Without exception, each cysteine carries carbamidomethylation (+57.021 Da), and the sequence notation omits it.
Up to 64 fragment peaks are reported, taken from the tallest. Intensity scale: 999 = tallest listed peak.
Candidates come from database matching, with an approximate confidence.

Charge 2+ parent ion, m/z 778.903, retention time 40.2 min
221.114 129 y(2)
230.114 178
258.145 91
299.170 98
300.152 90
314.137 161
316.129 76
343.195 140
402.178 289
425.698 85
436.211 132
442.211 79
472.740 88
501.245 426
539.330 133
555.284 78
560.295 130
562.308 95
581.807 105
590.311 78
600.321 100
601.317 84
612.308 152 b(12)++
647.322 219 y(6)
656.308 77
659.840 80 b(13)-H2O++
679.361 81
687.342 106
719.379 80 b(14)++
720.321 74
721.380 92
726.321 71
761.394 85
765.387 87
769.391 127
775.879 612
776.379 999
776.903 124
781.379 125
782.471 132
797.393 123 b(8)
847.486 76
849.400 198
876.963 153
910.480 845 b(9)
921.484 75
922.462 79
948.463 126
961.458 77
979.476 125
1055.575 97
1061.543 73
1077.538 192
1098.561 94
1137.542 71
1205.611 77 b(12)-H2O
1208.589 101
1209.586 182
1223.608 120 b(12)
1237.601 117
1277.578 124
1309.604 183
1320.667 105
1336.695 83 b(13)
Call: IIGAHSM(+15.99)ALPDTLTT 0.90
Elemental formula: C67H113N17O23S
Calculated mass: 1555.7916 Da
Bonds covered: 5 of 14
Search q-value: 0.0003
Neutral mass: 1555.791 Da

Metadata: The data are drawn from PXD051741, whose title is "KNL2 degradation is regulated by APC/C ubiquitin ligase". Source organism: Arabidopsis thaliana. The study asks how the kinetochore protein KNL2 is degraded in Arabidopsis and tests the role of the APC/C ubiquitin ligase. Tagged KNL2 was affinity-purified from Arabidopsis suspension cells, and the co-purified proteins were identified by gel-based LC-MS/MS to find interaction partners, including ubiquitin-pathway proteins. Sample conditions: extract: IgG bead affinity purification, in-gel tryptic digest. The sample was digested using trypsin. Instrument used: maXis.